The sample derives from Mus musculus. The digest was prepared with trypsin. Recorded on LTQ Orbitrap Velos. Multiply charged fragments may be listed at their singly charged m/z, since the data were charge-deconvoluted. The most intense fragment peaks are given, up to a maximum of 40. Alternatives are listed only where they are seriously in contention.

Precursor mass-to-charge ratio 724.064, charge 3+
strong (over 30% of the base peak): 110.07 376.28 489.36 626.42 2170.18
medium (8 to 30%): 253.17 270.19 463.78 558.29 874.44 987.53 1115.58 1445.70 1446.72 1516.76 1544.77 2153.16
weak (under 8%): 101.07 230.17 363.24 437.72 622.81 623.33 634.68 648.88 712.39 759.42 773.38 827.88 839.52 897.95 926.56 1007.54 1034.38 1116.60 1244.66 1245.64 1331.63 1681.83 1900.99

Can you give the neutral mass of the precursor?
The value is 2169.170 Da, the product of (m/z − 1.00728) and 3.

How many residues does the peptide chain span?
16 amino acid residues.

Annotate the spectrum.
2170.18: prec
626.42: y3
489.36: y2
376.28: y1
110.07: H immonium
874.44: b7
253.17: b2-NH3
987.53: b8
1544.77: b13
270.19: b2
463.78: y6++
1445.70: b12
1115.58: b9
558.29: b9++
622.81: b10++
759.42: b6
926.56: y6
839.52: y5
363.24: y4++
437.72: b7++
230.17: whole tag
1681.83: b14
897.95: b15++
101.07: Q immonium
648.88: y9++
1900.99: y14

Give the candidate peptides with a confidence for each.
LRPQTYDLQESNVHLK[TMT6plex]
Estimated confidence: firm, 99%

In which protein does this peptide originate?
Septin-8 (Septin8, Q8CHH9), residues 83 to 98.